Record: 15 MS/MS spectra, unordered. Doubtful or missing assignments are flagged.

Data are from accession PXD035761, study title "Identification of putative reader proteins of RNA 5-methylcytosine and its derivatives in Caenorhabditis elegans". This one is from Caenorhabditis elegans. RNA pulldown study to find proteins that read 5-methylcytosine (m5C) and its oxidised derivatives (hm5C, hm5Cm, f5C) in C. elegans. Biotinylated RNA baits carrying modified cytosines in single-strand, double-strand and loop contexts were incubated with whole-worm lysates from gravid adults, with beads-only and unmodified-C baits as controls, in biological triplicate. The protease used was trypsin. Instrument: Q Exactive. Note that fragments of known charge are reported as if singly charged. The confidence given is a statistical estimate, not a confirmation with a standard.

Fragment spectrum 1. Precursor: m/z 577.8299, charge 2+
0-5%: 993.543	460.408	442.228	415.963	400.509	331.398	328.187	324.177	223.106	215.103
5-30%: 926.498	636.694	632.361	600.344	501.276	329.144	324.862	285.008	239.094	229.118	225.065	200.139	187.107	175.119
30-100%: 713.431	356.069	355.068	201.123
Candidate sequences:
  N[Deamidated]VNILVATPGR (95%)
Modifications: deamidation on N1
Molecular formula: C50H87N15O16
Error: -0.2 ppm
Residues whose order the peaks leave open: N1-V2, A7-G10
Assigned peaks: 175.12 -> y1 | 501.28 -> y5 | 600.34 -> y6 | 713.43 -> y7 | 215.10 -> b2 | 329.14 -> b3 | 442.23 -> b4 | 187.11 -> a2

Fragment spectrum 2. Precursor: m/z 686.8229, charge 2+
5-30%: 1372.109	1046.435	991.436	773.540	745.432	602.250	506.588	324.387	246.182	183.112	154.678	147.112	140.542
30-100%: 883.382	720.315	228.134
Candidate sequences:
  INVYYNEAGSN[Deamidated]K (60%)
  INVYYN[Deamidated]EAGSNK (25%)
The fragments leave the site open.
Assigned peaks, assuming the first: 147.11 -> y1 | 720.32 -> y7 | 883.38 -> y8 | 1046.44 -> y9 | 228.13 -> b2

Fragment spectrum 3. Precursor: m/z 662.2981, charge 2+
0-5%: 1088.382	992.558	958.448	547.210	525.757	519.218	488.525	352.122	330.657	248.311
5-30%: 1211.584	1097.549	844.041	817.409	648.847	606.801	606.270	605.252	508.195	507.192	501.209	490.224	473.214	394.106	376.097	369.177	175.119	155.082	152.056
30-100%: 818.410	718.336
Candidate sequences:
  C[Pyro-carbamidomethyl]SYLVLDEADR (70%)
Assigned peaks: 175.12 -> y1 | 490.22 -> y4 | 605.25 -> y5 | 718.34 -> y6 | 817.41 -> y7 | 394.11 -> b3 | 507.19 -> b4 | 376.10 -> b3-H2O

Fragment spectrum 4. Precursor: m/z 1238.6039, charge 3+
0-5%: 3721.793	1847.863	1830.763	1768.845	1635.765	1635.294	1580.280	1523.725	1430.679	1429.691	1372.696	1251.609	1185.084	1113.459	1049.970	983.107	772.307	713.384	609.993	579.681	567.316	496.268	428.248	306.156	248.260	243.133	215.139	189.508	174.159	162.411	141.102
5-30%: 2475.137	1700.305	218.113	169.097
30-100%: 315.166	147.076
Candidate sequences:
  EILGTAQSVGC[Carbamidomethyl]TIDGQHPHDIIESIAN[Deamidated]GEIEIPAQ (50%)
  EILGTAQSVGC[Carbamidomethyl]TIDGQ[Deamidated]HPHDIIESIANGEIEIPAQ (5%)
The fragments leave the site open.
Assigned peaks, assuming the first: 147.08 -> y1 | 218.11 -> y2 | 315.17 -> y3 | 428.25 -> y4 | 243.13 -> b2 | 713.38 -> b7 | 1429.69 -> b27^2+ | 1700.31 -> b32^2+ | 496.27 -> b5-H2O | 567.32 -> b6-H2O | 1847.86 -> b18-NH3 | 1049.97 -> b20-H2O^2+ | 215.14 -> a2 | 141.10 -> int PA-CO | 169.10 -> int PA

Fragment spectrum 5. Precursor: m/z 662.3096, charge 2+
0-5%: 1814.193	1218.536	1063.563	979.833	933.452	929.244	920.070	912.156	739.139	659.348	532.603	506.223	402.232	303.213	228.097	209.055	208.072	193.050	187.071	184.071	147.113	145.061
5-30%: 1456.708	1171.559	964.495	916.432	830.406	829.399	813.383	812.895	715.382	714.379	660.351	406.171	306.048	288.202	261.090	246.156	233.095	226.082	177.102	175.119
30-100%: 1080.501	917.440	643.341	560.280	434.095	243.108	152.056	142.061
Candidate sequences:
  NQYSDAPEEIR via the M+2 peak (99%)
Modifications: none
Molecular formula: C55H84N16O22
Residues whose order the peaks leave open: N1-Q2, P7-E9
Assigned peaks: 175.12 -> y1 | 288.20 -> y2 | 643.34 -> y5 | 714.38 -> y6 | 829.40 -> y7 | 916.43 -> y8 | 243.11 -> b2 | 406.17 -> b3 | 226.08 -> b2-NH3 | 715.38 -> y6 13C | 830.41 -> y7 13C | 917.44 -> y8 13C

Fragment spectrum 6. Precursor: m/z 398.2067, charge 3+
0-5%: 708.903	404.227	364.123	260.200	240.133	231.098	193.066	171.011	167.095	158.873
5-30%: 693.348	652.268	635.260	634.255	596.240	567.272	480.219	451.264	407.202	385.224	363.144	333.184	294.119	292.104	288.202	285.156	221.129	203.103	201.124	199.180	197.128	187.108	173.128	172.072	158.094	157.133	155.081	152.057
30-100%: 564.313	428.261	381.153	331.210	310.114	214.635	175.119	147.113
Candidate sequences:
  [Formyl]-SGHAVGDIPGVR (60%)
  S[Formyl]GHAVGDIPGVR (25%)
The fragments leave the site open.
Assigned peaks, assuming the first: 175.12 -> y1 | 331.21 -> y3 | 428.26 -> y4 | 214.64 -> y4^2+ | 310.11 -> b3 | 381.15 -> b4 | 480.22 -> b5 | 652.27 -> b7 | 158.09 -> y1-NH3 | 292.10 -> b3-H2O | 363.14 -> b4-H2O | 634.26 -> b7-H2O | 155.08 -> int PG

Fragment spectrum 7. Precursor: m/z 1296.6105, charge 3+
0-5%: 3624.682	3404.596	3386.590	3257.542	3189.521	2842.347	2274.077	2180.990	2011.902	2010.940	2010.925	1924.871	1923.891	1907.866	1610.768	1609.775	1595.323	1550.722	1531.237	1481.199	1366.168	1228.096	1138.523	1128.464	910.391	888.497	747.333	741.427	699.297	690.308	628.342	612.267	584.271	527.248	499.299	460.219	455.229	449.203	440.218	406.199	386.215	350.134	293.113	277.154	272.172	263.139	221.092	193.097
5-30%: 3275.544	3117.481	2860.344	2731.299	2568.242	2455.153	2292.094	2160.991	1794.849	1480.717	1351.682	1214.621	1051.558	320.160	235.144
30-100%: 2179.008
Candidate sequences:
  YVGYESAGTVEYLYLPASEGQEEHYYFLELNPR via the M+1 peak (99%)
Modifications: none
Molecular formula: C180H252N40O57
Residues whose order the peaks leave open: Y1-V2, G8-V10, P16-A17, G20-Q21, P32-R33
Assigned peaks: 272.17 -> y2 | 386.22 -> y3 | 499.30 -> y4 | 628.34 -> y5 | 741.43 -> y6 | 888.50 -> y7 | 1051.56 -> y8 | 1214.62 -> y9 | 1351.68 -> y10 | 1480.72 -> y11 | 1609.78 -> y12 | 1794.85 -> y14 | 1923.89 -> y15 | 2010.93 -> y16 | 2179.01 -> y18 | 2292.09 -> y19 | 2455.15 -> y20 | 2568.24 -> y21 | 2731.30 -> y22 | 1366.17 -> y22^2+ | 2860.34 -> y23 | 3117.48 -> y26 | 3275.54 -> y28 | 3404.60 -> y29 | 3624.68 -> y31 | 263.14 -> b2 | 320.16 -> b3 | 612.27 -> b5 | 699.30 -> b6 | 2160.99 -> y18-H2O | 2274.08 -> y19-H2O | 2842.35 -> y23-H2O | 1550.72 -> y26-NH3^2+ | 3257.54 -> y28-H2O | 3386.59 -> y29-H2O | 910.39 -> b9-H2O | 235.14 -> a2 | 584.27 -> a5 | 193.10 -> int GY-CO | 221.09 -> int GY | 277.15 -> int YL | 293.11 -> int YE | 350.13 -> int GYE | 406.20 -> int EYL | 440.22 -> int YLY | 449.20 -> int VGYE | 1610.77 -> y12 13C

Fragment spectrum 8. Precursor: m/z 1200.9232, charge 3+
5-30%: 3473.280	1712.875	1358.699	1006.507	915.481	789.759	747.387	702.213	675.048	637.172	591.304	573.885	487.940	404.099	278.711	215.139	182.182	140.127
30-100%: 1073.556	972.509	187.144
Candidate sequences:
  TLADEEEVLFDLVDGKN[Deamidated]GPEAANVTGPAGVNVSGSK (40%)
  TLADEEEVLFDLVDGKNGPEAAN[Deamidated]VTGPAGVNVSGSK (15%)
The fragments leave the site open.
Assigned peaks, assuming the first: 591.30 -> y6 | 747.39 -> y8 | 915.48 -> y10 | 972.51 -> y11 | 1073.56 -> y12 | 1006.51 -> y22^2+ | 215.14 -> b2 | 187.14 -> a2

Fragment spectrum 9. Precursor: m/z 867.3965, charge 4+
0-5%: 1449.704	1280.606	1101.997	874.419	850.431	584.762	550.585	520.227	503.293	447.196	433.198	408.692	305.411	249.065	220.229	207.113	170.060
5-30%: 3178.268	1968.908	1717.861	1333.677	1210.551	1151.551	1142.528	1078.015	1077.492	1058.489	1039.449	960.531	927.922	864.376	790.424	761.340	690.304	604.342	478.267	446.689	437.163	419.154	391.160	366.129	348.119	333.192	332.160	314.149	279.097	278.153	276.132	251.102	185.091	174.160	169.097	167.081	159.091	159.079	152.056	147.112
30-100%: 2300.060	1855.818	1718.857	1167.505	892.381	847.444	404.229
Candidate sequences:
  FRC[Carbamidomethyl]PEAMFQPSFLGMESAGIHETSYN[Deamidated]SIMK (80%)
Assigned peaks: 147.11 -> y1 | 278.15 -> y2 | 478.27 -> y4 | 1210.55 -> y10 | 1855.82 -> y17 | 1968.91 -> y18 | 1058.49 -> y19^2+ | 1102.00 -> y20^2+ | 2300.06 -> y21 | 690.30 -> b5 | 761.34 -> b6 | 892.38 -> b7 | 446.69 -> b7^2+ | 1039.45 -> b8 | 520.23 -> b8^2+ | 1167.51 -> b9 | 314.15 -> int PSF-H2O | 332.16 -> int PSF | 348.12 -> int MES | 366.13 -> int SYN[Deamidated]

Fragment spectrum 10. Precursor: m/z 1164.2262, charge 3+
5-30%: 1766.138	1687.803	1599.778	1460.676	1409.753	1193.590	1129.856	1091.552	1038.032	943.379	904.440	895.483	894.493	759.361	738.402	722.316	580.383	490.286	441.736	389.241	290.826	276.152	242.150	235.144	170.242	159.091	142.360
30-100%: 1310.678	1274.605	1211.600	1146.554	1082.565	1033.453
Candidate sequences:
  VYN[Deamidated]SRDPAEIQWGASGADYVVESTGVFTTIEK (75%)
Assigned peaks: 276.15 -> y2 | 389.24 -> y3 | 490.29 -> y4 | 738.40 -> y6 | 894.49 -> y8 | 1082.57 -> y10 | 1211.60 -> y11 | 1310.68 -> y12 | 1409.75 -> y13 | 1033.45 -> b9 | 1146.55 -> b10 | 1274.61 -> b11 | 1460.68 -> b12 | 759.36 -> b13^2+ | 1193.59 -> y11-H2O | 1687.80 -> y31-NH3^2+ | 722.32 -> b12-NH3^2+ | 1599.78 -> b30-NH3^2+ | 235.14 -> a2 | 242.15 -> int IQ | 159.09 -> W immonium

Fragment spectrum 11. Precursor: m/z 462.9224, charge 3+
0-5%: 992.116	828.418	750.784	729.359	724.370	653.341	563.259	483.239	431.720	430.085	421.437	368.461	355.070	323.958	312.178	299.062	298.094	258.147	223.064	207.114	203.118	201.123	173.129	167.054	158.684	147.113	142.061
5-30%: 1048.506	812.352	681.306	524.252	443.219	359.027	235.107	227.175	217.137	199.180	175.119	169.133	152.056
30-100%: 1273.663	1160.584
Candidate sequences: not identified

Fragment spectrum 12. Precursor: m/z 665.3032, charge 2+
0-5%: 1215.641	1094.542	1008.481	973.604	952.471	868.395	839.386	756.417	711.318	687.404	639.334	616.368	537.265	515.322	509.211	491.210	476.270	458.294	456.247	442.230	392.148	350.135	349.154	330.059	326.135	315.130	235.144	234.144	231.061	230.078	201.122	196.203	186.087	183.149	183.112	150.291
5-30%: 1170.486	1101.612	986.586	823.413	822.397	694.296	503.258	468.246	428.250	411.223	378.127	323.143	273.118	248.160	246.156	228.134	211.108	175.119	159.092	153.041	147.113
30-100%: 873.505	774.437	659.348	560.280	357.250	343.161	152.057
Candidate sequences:
  DDFLQQN[Deamidated]GYTK (85%)
Modifications: deamidation on N7
Molecular formula: C58H84N14O22
Error: +2.5 ppm
Residues whose order the peaks leave open: Q5-N7
Assigned peaks: 147.11 -> y1 | 248.16 -> y2 | 411.22 -> y3 | 468.25 -> y4 | 839.39 -> y7 | 952.47 -> y8 | 231.06 -> b2 | 378.13 -> b3 | 491.21 -> b4 | 694.30 -> y6-NH3 | 350.14 -> a3

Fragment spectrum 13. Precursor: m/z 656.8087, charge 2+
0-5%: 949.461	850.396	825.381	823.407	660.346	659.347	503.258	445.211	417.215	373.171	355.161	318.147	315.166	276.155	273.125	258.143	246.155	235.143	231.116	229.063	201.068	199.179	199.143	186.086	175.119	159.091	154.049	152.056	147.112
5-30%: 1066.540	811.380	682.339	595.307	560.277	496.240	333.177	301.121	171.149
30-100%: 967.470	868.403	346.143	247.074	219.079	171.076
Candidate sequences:
  N[Deamidated]MVVGESVYGEK (99%)
Modifications: deamidation on N1
Molecular formula: C56H89N13O21S
Error: +0.9 ppm
Residues whose order the peaks leave open: N1-M2
Assigned peaks: 147.11 -> y1 | 276.16 -> y2 | 333.18 -> y3 | 496.24 -> y4 | 595.31 -> y5 | 682.34 -> y6 | 811.38 -> y7 | 868.40 -> y8 | 967.47 -> y9 | 1066.54 -> y10 | 247.07 -> b2 | 346.14 -> b3 | 445.21 -> b4 | 258.14 -> y2-H2O | 315.17 -> y3-H2O | 850.40 -> y8-H2O | 949.46 -> y9-H2O | 229.06 -> b2-H2O | 219.08 -> a2 | 318.15 -> a3 | 417.22 -> a4 | 171.15 -> int VV-CO | 199.14 -> int VV | 231.12 -> int MV | 373.17 -> int VGES

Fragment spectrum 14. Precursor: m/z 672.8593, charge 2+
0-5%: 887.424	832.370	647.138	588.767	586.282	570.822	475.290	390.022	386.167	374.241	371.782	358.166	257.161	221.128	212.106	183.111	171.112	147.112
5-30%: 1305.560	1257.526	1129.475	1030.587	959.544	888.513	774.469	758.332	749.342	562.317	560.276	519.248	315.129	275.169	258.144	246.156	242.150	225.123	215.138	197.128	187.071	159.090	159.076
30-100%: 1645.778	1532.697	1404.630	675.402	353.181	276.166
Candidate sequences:
  GEQAANVLSTVQK (99%)
Modifications: none
Molecular formula: C56H97N17O21
Error: -0.3 ppm
Residues whose order the peaks leave open: G1-E2
Assigned peaks: 147.11 -> y1 | 275.17 -> y2 | 374.24 -> y3 | 475.29 -> y4 | 562.32 -> y5 | 675.40 -> y6 | 774.47 -> y7 | 888.51 -> y8 | 959.54 -> y9 | 1030.59 -> y10 | 187.07 -> b2 | 315.13 -> b3 | 386.17 -> b4 | 257.16 -> y2-H2O | 258.14 -> y2-NH3 | 570.82 -> y11-H2O^2+ | 159.08 -> a2

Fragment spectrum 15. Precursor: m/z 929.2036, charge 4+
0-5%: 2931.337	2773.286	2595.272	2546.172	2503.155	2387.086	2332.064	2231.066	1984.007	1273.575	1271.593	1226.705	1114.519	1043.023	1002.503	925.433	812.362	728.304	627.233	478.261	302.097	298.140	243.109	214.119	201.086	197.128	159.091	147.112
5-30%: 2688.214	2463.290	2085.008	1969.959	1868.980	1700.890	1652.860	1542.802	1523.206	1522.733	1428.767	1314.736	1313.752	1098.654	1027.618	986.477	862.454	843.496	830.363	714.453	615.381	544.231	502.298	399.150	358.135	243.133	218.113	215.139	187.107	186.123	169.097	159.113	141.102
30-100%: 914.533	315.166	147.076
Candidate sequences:
  EILGTAQSVGC[Carbamidomethyl]TIDGQHPHDIIESIAN[Deamidated]GEIEIPAQ (40%)
  EILGTAQ[Deamidated]SVGC[Carbamidomethyl]TIDGQHPHDIIESIANGEIEIPAQ (10%)
  EILGTAQSVGC[Carbamidomethyl]TIDGQ[Deamidated]HPHDIIESIANGEIEIPAQ (10%)
The fragments leave the site open.
Assigned peaks, assuming the first: 147.08 -> y1 | 218.11 -> y2 | 315.17 -> y3 | 243.13 -> b2 | 201.09 -> y2-NH3 | 298.14 -> y3-NH3 | 1271.59 -> b24-NH3^2+ | 215.14 -> a2 | 302.10 -> int N[Deamidated]GE